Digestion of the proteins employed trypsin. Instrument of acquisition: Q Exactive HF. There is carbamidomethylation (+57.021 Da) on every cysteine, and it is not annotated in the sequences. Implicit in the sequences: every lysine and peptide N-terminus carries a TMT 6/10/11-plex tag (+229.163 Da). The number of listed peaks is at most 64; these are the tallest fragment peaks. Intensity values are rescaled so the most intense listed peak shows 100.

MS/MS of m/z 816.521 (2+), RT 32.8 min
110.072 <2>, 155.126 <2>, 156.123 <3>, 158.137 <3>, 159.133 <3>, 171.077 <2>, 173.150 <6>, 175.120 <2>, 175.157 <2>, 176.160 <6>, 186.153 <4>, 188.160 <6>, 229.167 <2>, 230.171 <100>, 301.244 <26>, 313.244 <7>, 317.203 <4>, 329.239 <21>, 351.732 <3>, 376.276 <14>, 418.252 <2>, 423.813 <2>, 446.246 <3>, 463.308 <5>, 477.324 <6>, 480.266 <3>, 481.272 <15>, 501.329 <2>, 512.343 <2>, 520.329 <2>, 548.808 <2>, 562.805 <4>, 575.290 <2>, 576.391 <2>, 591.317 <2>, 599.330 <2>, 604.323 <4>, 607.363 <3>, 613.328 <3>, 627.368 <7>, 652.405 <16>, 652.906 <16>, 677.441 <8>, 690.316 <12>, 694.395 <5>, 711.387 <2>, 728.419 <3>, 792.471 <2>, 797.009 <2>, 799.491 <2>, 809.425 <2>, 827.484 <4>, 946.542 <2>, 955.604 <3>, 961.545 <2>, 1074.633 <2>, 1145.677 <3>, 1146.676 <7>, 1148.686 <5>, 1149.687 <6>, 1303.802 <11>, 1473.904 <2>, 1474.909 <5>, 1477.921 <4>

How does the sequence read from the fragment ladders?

Precursor m/z 816.521, charge 2+, neutral mass 1631.027 Da.

Stepping through the y ions from the C-terminus, beginning from water plus a proton (19.018):
y1 376.276: +357.258 = K(+229.16)
y2 477.324: +101.048 = T
y3 576.391: +99.067 = V
y4 677.441: +101.050 = T
y5 792.471: +115.030 = D
y 1303.802: +511.331 = residues left unassigned
MH+ minus the last y ion: 328.23 = V with the terminal +229.16

Series: b; read from: N-terminus; start: a proton (1.007):
b1 329.239: +328.232 = V with the terminal +229.16
b 955.604: +626.365 = residues left unassigned

The steps fix V<gap 511.331>DTVTK, where a mass stands for residues that they leave open.

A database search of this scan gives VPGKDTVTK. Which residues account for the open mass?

PGK(+229.16) accounts for the 511.331 gap (calc. 511.332).
Whole peptide: calculated 1631.023 Da, measured 1631.027.

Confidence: 0.99
Peaks accounted for: 230.171 (whole tag); 301.244 (a1); 329.239 (b1); 376.276 (y1); 477.324 (y2); 512.343 (int PGK); 576.391 (y3); 627.368 (int PGKD); 652.405 (y8^2); 652.906 (y8^2 iso1); 677.441 (y4); 728.419 (int PGKDT); 792.471 (y5); 827.484 (int PGKDTV); 955.604 (b5); 1303.802 (y8)